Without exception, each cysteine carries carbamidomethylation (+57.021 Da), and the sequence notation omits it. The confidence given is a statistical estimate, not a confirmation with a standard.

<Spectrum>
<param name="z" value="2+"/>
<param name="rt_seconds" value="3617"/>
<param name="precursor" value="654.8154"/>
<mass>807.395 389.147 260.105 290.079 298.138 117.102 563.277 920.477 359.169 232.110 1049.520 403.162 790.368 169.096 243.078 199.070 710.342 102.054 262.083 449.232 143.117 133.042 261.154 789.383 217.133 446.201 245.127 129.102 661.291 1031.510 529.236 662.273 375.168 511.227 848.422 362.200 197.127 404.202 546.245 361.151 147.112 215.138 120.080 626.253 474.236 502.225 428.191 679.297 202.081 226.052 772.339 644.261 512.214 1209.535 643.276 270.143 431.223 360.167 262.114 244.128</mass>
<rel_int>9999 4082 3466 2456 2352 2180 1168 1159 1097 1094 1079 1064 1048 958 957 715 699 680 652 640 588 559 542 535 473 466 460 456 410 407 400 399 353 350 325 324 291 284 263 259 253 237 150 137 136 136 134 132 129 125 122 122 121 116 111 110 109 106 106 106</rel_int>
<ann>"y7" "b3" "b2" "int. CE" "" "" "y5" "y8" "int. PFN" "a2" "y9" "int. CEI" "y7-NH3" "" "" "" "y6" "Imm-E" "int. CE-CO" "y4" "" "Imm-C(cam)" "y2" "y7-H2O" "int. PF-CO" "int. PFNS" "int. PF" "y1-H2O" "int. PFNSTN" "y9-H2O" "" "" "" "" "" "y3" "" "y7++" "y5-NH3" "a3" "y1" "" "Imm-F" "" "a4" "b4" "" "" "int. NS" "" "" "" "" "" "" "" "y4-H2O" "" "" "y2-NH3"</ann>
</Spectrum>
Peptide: VCEIPFNSTNK
Match probability: 99%
Chemical formula: C56H89N15O19S; Share of listed intensity explained: 76%; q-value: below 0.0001; Observed mass: 1307.616 Da; Stretches of unproven order: V1-C2

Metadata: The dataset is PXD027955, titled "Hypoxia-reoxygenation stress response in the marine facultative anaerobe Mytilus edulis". The material is from Mytilus edulis. The sample: material: digestive gland mitochondria; extract: phosphoprotein enrichment; treatment: normoxic control. The proteins underwent trypsin digestion. Spectra were acquired on Q Exactive.